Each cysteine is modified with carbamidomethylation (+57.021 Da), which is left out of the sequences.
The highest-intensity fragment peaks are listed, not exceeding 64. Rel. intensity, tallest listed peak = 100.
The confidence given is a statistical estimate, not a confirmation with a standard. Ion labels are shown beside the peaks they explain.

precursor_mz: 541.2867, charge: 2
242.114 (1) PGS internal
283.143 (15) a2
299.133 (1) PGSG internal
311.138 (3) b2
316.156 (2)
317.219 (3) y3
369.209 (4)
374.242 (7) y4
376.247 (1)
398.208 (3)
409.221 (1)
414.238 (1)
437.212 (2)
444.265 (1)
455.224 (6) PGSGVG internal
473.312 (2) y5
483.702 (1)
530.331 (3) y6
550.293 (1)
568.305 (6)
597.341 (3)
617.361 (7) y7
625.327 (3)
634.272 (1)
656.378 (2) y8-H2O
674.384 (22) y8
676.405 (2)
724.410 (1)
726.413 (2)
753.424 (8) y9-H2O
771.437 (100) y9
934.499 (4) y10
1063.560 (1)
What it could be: {"FYPGSGVGIGK": "99%"}
Elemental formula: C51H76N12O14
Precursor error: -1.4 ppm
Intensity explained: 83%
Backbone bonds with an ion: 8 of 10
Protein's organism: Caulobacter vibrioides
Measured neutral mass: 1080.559 Da
Order taken from the database: I9-K11

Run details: Taxon: Caulobacter vibrioides NA1000. Experimental condition: strain: NA1000; material: whole cells. Protein digestion was performed with trypsin. Spectrometer: timsTOF Pro.